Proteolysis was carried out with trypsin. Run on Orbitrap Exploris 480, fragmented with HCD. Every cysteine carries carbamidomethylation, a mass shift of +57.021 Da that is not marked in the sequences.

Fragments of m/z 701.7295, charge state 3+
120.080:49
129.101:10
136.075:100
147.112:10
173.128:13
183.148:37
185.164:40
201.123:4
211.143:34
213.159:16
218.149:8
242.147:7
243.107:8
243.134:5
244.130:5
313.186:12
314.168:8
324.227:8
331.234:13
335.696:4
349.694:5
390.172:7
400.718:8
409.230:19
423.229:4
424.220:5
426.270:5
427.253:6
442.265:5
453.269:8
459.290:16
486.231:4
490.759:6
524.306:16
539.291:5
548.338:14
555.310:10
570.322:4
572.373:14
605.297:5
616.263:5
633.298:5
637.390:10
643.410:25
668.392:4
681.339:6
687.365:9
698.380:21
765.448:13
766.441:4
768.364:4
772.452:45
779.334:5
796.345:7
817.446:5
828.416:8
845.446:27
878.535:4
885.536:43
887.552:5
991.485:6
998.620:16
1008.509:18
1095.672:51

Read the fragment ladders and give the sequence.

Since the precursor at m/z 701.7295 has charge 3+, its neutral mass is 2102.167 Da.

The y ladder begins at 19.018 (water plus a proton) and is read from the C-terminus:
y1 147.112: +128.094 = K
y2 218.149: +71.037 = A
y3 331.234: +113.085 = L/I
y4 459.290: +128.056 = Q
y5 572.373: +113.083 = L/I
y6 643.410: +71.037 = A
y7 772.452: +129.042 = E
y8 885.536: +113.084 = L/I
y9 998.620: +113.084 = L/I
y10 1095.672: +97.052 = P
Subtract the last y ion from the whole peptide (MH+): 1007.50 = a gap, not read here

We read the b series from the N-terminus, starting from a proton (1.007):
b2 213.159: +212.152 = possibly L/I + V
b(n) 570.322: +357.163 = a gap, not read here
b(n) 698.380: +128.058 = Q
b(n) 845.446: +147.066 = F
b(n) 1008.509: +163.063 = Y

These steps get as far as <212.152><357.163>QFYPLLEALQLAK, leaving the gaps open. L is written for L/I.

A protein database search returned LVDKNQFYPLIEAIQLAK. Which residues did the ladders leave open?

212.152 = LV (calculated 212.152)
357.163 = DKN (calculated 357.165)
Peptide mass: 2102.178 Da (calculated).

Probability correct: 99%
Assignments: 136.08 (Y immonium), 1095.67 (y10+), 120.08 (F immonium), 772.45 (y7+), 885.54 (y8+), 185.16 (a2+), 183.15 (int PL-CO), 211.14 (int PL), 845.45 (b7+), 643.41 (y6+), 698.38 (b6+), 1008.51 (b8+), 213.16 (b2+), 524.31 (int PLIEA), 459.29 (y4+), 998.62 (y9+), 572.37 (y5+), 548.34 (y10++), 331.23 (y3+), 313.19 (int AIQ), 129.10 (y1-H2O+), 147.11 (y1+), 637.39 (int PLIEAI), 453.27 (int PLIE), 828.42 (b7-NH3+), 314.17 (int IEA), 218.15 (y2+), 243.11 (int NQ), 324.23 (int PLI), 390.17 (int NQF), 242.15 (int IQ), 427.25 (int LIEA), 991.49 (b8-NH3+), 442.27 (y4-NH3+), 244.13 (int DK), 349.69 (b6++), 426.27 (int AIQL), 243.13 (int IE), 570.32 (b5+), 201.12 (y2-NH3+), 423.23 (b7++), 486.23 (int DKNQ)